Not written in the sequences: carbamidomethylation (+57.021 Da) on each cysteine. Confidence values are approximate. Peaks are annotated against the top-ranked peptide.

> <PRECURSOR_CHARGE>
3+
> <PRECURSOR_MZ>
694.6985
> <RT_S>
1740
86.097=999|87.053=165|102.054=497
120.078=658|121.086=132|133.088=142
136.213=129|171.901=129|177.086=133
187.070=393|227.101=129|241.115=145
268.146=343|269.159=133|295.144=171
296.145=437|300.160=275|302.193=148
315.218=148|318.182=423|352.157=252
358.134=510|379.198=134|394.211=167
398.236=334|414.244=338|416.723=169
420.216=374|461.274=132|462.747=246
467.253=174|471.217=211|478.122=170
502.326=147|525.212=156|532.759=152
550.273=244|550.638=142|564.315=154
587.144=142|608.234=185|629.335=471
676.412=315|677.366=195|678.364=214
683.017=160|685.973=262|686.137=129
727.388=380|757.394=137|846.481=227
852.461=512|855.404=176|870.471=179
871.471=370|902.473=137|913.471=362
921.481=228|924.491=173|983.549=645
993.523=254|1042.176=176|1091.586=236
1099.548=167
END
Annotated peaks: 414.244 -> y4, 629.335 -> y6, 913.471 -> y9, 1099.548 -> y11, 550.273 -> y11++, 757.394 -> b6, 379.198 -> b6++, 870.471 -> b7, 983.549 -> b8, 727.388 -> b13++, 420.216 -> y8-NH3++, 852.461 -> b7-H2O, 358.134 -> internal-GEGN, 86.097 -> Imm-L/I, 102.054 -> Imm-E
Potential peptides:
* HTLLEYLLGEGNLSQPAAR	0.50
* anything else	0.50

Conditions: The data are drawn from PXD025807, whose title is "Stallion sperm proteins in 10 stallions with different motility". Source organism: Equus caballus. Conditions of this sample: material: spermatozoa; method: reversed-phase UHPLC, positive ESI, Q-TOF, auto MS/MS, label-free. Digestion enzyme: trypsin. Peptide fragmentation: CID.